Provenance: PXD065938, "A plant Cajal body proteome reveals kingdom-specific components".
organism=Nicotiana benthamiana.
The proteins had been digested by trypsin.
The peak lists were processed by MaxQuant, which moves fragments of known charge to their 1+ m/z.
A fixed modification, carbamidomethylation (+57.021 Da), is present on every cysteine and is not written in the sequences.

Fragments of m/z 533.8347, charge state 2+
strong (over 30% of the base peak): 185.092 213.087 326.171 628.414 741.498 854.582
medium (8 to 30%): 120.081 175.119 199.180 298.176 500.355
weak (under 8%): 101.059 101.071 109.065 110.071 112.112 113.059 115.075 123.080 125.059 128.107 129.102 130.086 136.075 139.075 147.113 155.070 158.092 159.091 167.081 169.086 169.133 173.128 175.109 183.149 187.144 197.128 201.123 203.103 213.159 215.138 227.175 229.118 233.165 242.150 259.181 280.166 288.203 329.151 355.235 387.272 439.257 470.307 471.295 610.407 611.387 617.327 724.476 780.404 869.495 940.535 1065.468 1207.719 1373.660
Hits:
1. [+26.0157]-DALIQIVLR, 85%
2. something else, 15%
Theoretical neutral mass: 1065.6546 Da | Mass error: +0.2 ppm | Bonds covered: 7 of 8 | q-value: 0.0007 | Order not fixed by the main ion series: D1-A2
Assigned peaks:
  101.071 immonium Q
  158.092 y_1-NH3
  175.119 y_1
  185.092 a_2
  199.180 int(LI-CO)
  213.087 b_2
  213.159 int(IV)
  227.175 int(LI)
  242.150 int(IQ)
  288.203 y_2
  298.176 a_3
  326.171 b_3
  355.235 int(LIQ)
  387.272 y_3
  439.257 b_4
  500.355 y_4
  611.387 y_5-NH3
  628.414 y_5
  724.476 y_6-NH3
  741.498 y_6
  854.582 y_7